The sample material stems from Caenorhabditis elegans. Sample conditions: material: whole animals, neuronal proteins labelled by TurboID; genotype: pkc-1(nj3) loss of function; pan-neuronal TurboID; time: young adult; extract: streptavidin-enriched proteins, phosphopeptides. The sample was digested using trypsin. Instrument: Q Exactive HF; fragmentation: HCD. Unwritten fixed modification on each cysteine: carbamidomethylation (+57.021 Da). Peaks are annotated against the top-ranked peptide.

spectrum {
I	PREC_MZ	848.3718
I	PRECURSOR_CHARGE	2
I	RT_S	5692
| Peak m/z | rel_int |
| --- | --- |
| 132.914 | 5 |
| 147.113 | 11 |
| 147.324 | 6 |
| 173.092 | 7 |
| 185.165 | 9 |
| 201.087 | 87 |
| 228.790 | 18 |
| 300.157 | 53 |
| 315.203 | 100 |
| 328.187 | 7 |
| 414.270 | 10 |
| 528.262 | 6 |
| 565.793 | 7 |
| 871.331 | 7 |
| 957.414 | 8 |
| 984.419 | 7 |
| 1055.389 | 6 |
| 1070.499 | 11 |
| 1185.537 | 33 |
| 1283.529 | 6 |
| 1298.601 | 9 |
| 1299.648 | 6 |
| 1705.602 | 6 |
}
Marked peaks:
147.113 y_1 +K
315.203 y_3 +PA
414.270 y_4 +V
1055.389 y_9
1283.529 y_11 +DL
201.087 b_2 +AE
300.157 b_3 +V
528.262 b_5 +ID
957.414 y_9-H3PO4
1070.499 y_10-H3PO4
1185.537 y_11-H3PO4
1298.601 y_12-H3PO4
173.092 a_2
328.187 VID internal
Candidates, best first:
* AEVIDLS[+79.9663]DDDEVPAK	0.99
Modifications: phosphorylation on S7
Calculated mass: 1694.7288 Da
Precursor mass error: +0.1 ppm
Bonds covered: 8 of 14
From protein: DNA topoisomerase 2 top-2 (top-2, Q23670)
Position in protein: 1383-1397
Species: Caenorhabditis elegans
Measured neutral mass: 1694.729 Da